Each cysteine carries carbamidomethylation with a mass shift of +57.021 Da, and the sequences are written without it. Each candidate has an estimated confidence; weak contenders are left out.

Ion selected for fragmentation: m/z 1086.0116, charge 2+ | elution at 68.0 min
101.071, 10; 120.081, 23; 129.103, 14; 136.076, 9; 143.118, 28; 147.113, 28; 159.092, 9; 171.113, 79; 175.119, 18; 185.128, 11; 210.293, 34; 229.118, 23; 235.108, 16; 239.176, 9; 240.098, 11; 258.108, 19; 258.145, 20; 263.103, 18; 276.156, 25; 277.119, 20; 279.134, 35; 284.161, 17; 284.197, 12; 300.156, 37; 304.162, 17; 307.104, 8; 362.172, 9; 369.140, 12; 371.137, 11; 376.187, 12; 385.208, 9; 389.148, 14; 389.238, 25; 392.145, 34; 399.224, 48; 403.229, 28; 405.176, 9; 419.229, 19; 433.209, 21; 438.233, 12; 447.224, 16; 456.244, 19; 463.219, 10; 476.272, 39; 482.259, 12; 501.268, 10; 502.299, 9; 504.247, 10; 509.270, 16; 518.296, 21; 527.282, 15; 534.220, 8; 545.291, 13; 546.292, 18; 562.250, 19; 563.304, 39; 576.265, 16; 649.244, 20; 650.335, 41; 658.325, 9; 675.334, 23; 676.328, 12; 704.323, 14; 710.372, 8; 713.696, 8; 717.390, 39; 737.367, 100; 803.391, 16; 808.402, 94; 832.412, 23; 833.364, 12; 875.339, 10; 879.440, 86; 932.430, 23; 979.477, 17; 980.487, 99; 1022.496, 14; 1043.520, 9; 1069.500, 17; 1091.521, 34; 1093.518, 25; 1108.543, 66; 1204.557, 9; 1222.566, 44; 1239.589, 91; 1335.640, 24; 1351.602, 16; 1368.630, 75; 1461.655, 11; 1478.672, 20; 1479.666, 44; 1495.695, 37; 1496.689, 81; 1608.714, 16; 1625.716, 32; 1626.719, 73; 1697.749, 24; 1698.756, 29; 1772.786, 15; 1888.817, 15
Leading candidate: STLTAAMCLENFDSQVVER (confident)
Mods: only the fixed ones
Molecular formula: C90H147N25O33S2
Bond coverage: 13 of 18
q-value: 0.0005
Precursor neutral mass: 2170.009 Da
Order taken from the database: S1-A5, S14-Q15
Ion assignments: y1 at 175.119 | y2 at 304.162 | y3 at 403.229 | y4 at 502.299 | y6 at 717.390 | y7 at 832.412 | y8 at 979.477 | y9 at 1093.518 | y10 at 1222.566 | y11 at 1335.640 | y12 at 1495.695 | y13 at 1626.719 | y14 at 1697.749 | b6 at 545.291 | b7 at 676.328 | y10-H2O at 1204.557 | y12-NH3 at 1478.672 | y13-H2O at 1608.714 | b3-H2O at 284.161 | b4-H2O at 385.208 | b5-H2O at 456.244 | b6-H2O at 527.282 | b7-H2O at 658.325 | LENF internal at 504.247 | imm(Q) at 101.071 | imm(F) at 120.081 | y14 isotope at 1698.756

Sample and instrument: The sample material stems from Actinia fragacea. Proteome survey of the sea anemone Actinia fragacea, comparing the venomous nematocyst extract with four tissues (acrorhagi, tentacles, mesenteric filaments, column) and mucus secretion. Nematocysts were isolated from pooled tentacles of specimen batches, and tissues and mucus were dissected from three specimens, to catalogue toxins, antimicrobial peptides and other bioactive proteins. Sample details: extract: SDT buffer protein extract, trypsin digest. For digestion, trypsin was used. Fragmentation by HCD; spectra measured on Q Exactive HF.